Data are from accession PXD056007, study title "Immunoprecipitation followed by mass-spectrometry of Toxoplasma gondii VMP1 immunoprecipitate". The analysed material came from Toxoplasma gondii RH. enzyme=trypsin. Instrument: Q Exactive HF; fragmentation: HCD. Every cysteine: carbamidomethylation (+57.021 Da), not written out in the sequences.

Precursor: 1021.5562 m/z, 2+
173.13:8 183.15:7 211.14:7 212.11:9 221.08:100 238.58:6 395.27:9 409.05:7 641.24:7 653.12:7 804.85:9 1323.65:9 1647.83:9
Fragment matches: a2 = 183.15; b2 = 211.14; b4 = 395.27; y10 = 1323.65; y13 = 1647.83
Proposed peptides:
* LPIAPNIPANWWFVTFR	tentative, 60%
* something else	tentative, 40%